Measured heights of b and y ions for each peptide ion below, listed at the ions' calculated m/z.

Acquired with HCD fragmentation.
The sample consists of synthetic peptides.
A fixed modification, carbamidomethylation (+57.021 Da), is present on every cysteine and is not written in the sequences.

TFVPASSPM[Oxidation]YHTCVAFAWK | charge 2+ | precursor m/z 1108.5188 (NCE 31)
[
147.113 : 60 <y1>
249.123 : 1000 <b2>
333.192 : 288 <y2>
348.192 : 181 <b3>
404.229 : 265 <y3>
445.245 : 41 <b4>
551.298 : 143 <y4>
763.850 : 124 <y12++>
881.434 : 46 <y7>
934.927 : 469 <y16++>
982.482 : 46 <y8>
984.461 : 43 <y17++>
1119.540 : 76 <y9>
1282.604 : 52 <y10>
]

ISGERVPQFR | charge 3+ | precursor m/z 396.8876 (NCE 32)
[
175.119 : 185 <y1>
201.123 : 48 <b2>
258.145 : 30 <b3>
274.153 : 18 <y4++>
322.187 : 30 <y2>
401.738 : 71 <y6++>
450.246 : 9 <y3>
466.259 : 21 <y7++>
494.770 : 260 <y8++>
507.772 : 5 <b9++>
538.286 : 1000 <y9++>
547.299 : 230 <y4>
646.367 : 68 <y5>
]

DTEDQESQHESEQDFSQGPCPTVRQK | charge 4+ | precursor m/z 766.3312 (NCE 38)
[
147.113 : 33 <y1>
217.082 : 369 <b2>
275.171 : 17 <y2>
346.124 : 75 <b3>
364.724 : 101 <y6++>
431.272 : 181 <y3>
444.740 : 63 <y7++>
461.151 : 53 <b4>
493.266 : 121 <y8++>
521.777 : 209 <y9++>
530.341 : 104 <y4>
535.705 : 19 <b9++>
585.806 : 30 <y10++>
589.210 : 42 <b5>
600.226 : 22 <b10++>
629.322 : 58 <y11++>
631.389 : 97 <y5>
702.856 : 59 <y12++>
708.263 : 34 <b12++>
710.660 : 11 <y18+++>
718.253 : 15 <b6>
728.441 : 1000 <y6>
760.370 : 41 <y13++>
824.399 : 13 <y14++>
888.472 : 170 <y7>
932.436 : 25 <y16++>
985.525 : 406 <y8>
996.958 : 21 <y17++>
1042.546 : 474 <y9>
1065.487 : 33 <y18++>
1070.402 : 106 <b9>
1129.516 : 11 <y19++>
1170.605 : 87 <y10>
1199.445 : 46 <b10>
1257.637 : 95 <y11>
1286.477 : 20 <b11>
1404.705 : 30 <y12>
1415.519 : 21 <b12>
1519.732 : 17 <y13>
1658.605 : 16 <b14>
1863.865 : 11 <y16>
]

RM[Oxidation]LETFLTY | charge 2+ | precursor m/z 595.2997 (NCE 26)
[
182.081 : 322 <y1>
283.129 : 701 <y2>
304.144 : 3 <b2>
324.163 : 6 <b5++>
396.213 : 26 <y3>
397.697 : 55 <b6++>
417.228 : 14 <b3>
454.239 : 133 <b7++>
504.763 : 455 <b8++>
543.281 : 6 <y4>
546.270 : 38 <b4>
644.329 : 4 <y5>
647.318 : 119 <b5>
794.387 : 574 <b6>
907.471 : 1000 <b7>
1008.518 : 293 <b8>
]

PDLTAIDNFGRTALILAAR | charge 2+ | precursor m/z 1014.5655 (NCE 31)
[
175.119 : 286 <y1>
213.087 : 94 <b2>
246.156 : 21 <y2>
317.193 : 21 <y3>
326.171 : 82 <b3>
427.219 : 28 <b4>
430.277 : 26 <y4>
498.256 : 118 <b5>
543.361 : 35 <y5>
651.886 : 1000 <y12++>
686.846 : 26 <b13++>
709.399 : 24 <y13++>
726.367 : 37 <b7>
727.482 : 30 <y7>
743.388 : 38 <b14++>
765.941 : 28 <y14++>
828.530 : 35 <y8>
891.991 : 21 <b17++>
908.526 : 766 <y17++>
]

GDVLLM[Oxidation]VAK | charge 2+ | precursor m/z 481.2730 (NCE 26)
[
147.113 : 85 <y1>
173.056 : 98 <b2>
218.150 : 78 <y2>
272.124 : 448 <b3>
289.173 : 3 <y5++>
317.218 : 72 <y3>
345.715 : 52 <y6++>
385.208 : 88 <b4>
395.249 : 117 <y7++>
464.254 : 234 <y4>
498.292 : 23 <b5>
577.338 : 1000 <y5>
645.328 : 12 <b6>
690.422 : 949 <y6>
744.396 : 8 <b7>
789.490 : 169 <y7>
815.433 : 9 <b8>
]

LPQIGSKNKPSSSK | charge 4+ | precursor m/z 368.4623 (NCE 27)
[
147.113 : 60 <y1>
211.144 : 15 <b2>
234.145 : 39 <y2>
253.134 : 65 <y5++>
317.182 : 26 <y6++>
321.177 : 44 <y3>
321.514 : 6 <y9+++>
339.203 : 68 <b3>
340.521 : 8 <y10+++>
374.203 : 45 <y7++>
378.216 : 12 <y11+++>
408.209 : 64 <y4>
420.902 : 12 <y12+++>
438.251 : 43 <y8++>
442.245 : 57 <b13+++>
453.253 : 1000 <y13+++>
481.767 : 47 <y9++>
505.262 : 475 <y5>
510.278 : 250 <y10++>
566.820 : 491 <y11++>
630.849 : 152 <y12++>
633.357 : 65 <y6>
747.400 : 78 <y7>
1019.548 : 36 <y10>
]

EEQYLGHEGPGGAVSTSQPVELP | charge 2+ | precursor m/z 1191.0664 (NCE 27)
[
116.071 : 63 <y1>
229.155 : 104 <y2>
387.151 : 61 <b3>
554.318 : 919 <y5>
663.291 : 180 <b13++>
663.298 : 180 <b5>
682.377 : 71 <y6>
712.826 : 75 <b14++>
914.411 : 463 <b18++>
962.937 : 85 <b19++>
986.421 : 194 <b8>
1012.471 : 432 <b20++>
1043.443 : 341 <b9>
1076.993 : 1000 <b21++>
1133.535 : 840 <b22++>
1325.576 : 201 <b13>
1424.644 : 763 <b14>
1612.724 : 75 <b16>
1699.756 : 67 <b17>
1827.814 : 480 <b18>
]

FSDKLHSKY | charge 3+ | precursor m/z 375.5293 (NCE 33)
[
182.081 : 856 <y1>
199.108 : 70 <y3++>
235.108 : 112 <b2>
267.637 : 110 <y4++>
310.176 : 629 <y2>
324.179 : 52 <y5++>
388.227 : 422 <y6++>
397.208 : 681 <y3>
445.740 : 309 <y7++>
489.256 : 887 <y8++>
534.267 : 1000 <y4>
647.351 : 607 <y5>
775.446 : 287 <y6>
890.473 : 86 <y7>
]

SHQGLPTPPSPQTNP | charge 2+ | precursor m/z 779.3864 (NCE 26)
[
116.071 : 140 <y1>
225.098 : 91 <b2>
230.114 : 175 <y2>
331.161 : 111 <y3>
353.157 : 77 <b3>
409.711 : 10 <b8++>
410.178 : 64 <b4>
459.220 : 19 <y4>
523.262 : 737 <b5>
550.280 : 14 <b11++>
556.273 : 344 <y5>
614.309 : 155 <b12++>
620.315 : 23 <b6>
643.305 : 18 <y6>
664.833 : 213 <b13++>
721.363 : 917 <b7>
721.855 : 824 <b14++>
740.357 : 73 <y7>
818.416 : 35 <b8>
837.410 : 1000 <y8>
915.468 : 26 <b9>
938.458 : 22 <y9>
1002.500 : 530 <b10>
1035.510 : 279 <y10>
1099.553 : 13 <b11>
1148.595 : 24 <y11>
1205.616 : 11 <y12>
1227.612 : 274 <b12>
1328.659 : 218 <b13>
1333.675 : 24 <y13>
1442.702 : 115 <b14>
]

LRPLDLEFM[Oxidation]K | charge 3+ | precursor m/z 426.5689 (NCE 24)
[
147.113 : 144 <y1>
221.112 : 20 <y3++>
270.192 : 153 <b2>
294.148 : 78 <y2>
298.182 : 235 <b5++>
342.175 : 153 <y5++>
354.724 : 160 <b6++>
419.245 : 135 <b7++>
441.217 : 602 <y3>
480.329 : 99 <b4>
504.757 : 53 <y8++>
566.297 : 34 <b9++>
570.259 : 549 <y4>
582.808 : 89 <y9++>
595.356 : 1000 <b5>
683.343 : 151 <y5>
708.440 : 246 <b6>
798.370 : 45 <y6>
837.483 : 27 <b7>
]

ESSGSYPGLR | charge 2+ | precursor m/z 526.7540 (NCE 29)
[
175.119 : 89 <y1>
217.082 : 56 <b2>
288.203 : 9 <y2>
303.174 : 26 <y5++>
304.114 : 39 <b3>
345.224 : 69 <y3>
418.717 : 20 <y8++>
442.277 : 1000 <y4>
605.341 : 304 <y5>
692.373 : 207 <y6>
749.394 : 296 <y7>
836.426 : 279 <y8>
923.458 : 44 <y9>
]